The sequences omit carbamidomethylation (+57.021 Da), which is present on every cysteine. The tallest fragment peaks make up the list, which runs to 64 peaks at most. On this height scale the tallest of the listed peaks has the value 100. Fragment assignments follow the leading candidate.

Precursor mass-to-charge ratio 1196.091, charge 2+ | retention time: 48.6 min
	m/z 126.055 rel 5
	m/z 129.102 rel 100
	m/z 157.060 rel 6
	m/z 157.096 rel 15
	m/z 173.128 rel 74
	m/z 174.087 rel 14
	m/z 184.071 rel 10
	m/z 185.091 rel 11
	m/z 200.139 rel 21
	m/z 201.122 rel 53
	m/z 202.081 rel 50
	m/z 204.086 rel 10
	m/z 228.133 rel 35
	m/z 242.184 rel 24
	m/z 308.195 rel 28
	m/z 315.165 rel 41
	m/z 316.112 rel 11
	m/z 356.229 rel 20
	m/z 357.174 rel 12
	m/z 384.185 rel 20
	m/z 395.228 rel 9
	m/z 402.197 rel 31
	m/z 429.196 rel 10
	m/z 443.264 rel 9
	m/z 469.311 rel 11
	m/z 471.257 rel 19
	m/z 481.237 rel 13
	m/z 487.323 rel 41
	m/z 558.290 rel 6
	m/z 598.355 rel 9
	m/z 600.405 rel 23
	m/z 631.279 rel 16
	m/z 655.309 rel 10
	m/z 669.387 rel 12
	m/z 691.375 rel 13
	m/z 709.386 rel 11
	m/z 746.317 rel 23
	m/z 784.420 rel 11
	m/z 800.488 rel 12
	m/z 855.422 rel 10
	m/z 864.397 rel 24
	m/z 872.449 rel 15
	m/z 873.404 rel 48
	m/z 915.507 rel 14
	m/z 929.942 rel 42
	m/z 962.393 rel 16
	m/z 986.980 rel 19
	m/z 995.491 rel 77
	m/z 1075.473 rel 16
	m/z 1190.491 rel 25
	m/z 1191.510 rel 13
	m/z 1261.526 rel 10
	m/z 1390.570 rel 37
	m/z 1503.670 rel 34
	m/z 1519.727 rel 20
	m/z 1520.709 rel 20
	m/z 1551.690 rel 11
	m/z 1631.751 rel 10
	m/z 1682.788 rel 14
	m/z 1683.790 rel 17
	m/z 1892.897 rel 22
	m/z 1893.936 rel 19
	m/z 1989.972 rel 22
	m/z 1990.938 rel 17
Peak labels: 173.13 -> a2, 201.12 -> b2, 308.20 -> int(PPL), 315.17 -> b3, 316.11 -> int(DAE), 356.23 -> int(LKN), 384.19 -> b4-H2O, 395.23 -> int(SPPL), 402.20 -> b4, 429.20 -> int(EIDA), 469.31 -> y4-H2O, 471.26 -> int(PPLY), 481.24 -> b5-H2O, 487.32 -> y4, 600.41 -> y5, 691.38 -> b7-H2O, 709.39 -> b7, 746.32 -> int(PPLYCD), 800.49 -> y7, 855.42 -> b8-NH3, 872.45 -> b8, 915.51 -> y8, 986.98 -> y17-NH3 2+, 995.49 -> y17 2+, 1519.73 -> y13, 1682.79 -> y14, 1683.79 -> y14 iso1, 1989.97 -> y17
Likeliest peptide: SINSPPLYCDSEIDAELKNIL - very strong, 99%
Intensity explained: 47%
Bond coverage: 9 of 20
Protein match: Vitamin D-binding protein (GC, P02774)
Measured neutral mass: 2390.167 Da

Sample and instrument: Sample from Homo sapiens. Sample details: material: urine; clinical group: healthy; extract: protein fraction (ultrafiltration retentate, digested); fraction: fraction 3-5; method: LC-MS/MS, Q Exactive. Peptides were fragmented with HCD.